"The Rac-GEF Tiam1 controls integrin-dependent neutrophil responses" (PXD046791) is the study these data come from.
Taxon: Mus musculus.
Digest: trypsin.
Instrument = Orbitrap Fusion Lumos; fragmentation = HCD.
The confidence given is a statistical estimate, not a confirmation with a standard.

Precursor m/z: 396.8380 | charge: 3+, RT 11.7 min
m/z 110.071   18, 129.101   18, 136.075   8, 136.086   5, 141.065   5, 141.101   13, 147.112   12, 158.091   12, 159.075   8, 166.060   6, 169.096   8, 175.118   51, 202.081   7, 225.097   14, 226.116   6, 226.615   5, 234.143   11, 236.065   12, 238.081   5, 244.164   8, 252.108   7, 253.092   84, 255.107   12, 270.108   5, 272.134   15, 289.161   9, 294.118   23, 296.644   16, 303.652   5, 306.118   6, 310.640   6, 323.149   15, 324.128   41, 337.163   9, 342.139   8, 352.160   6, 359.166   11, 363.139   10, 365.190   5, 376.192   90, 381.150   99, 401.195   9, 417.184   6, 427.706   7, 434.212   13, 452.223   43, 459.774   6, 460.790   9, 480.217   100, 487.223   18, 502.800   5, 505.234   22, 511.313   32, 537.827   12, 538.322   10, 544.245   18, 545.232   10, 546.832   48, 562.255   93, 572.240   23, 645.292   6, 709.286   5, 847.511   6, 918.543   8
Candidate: DHAGVM(+15.99)GESNR
Confidence: firm
Modified residues: oxidation on M6
Intensity explained: 65%
Backbone bonds with an ion: 9 of 10
Precursor neutral mass: 1187.492 Da
Interpreted peaks: b5 480.217, b4 381.150, y5 562.255, y3 376.192, b2 253.092, y1 175.118, a5 452.223, b3 324.128, y4 505.234, y4-H2O 487.223, imm. H 110.071, y5-H2O 544.245, y2-NH3 272.134, a2 225.097, y1-NH3 158.091, y3-NH3 359.166, y5-NH3 545.232, b4-H2O 363.139, y2 289.161, int SN 202.081, b3-H2O 306.118, y6-CH4SO 645.292, int HAGV 365.190, y6 709.286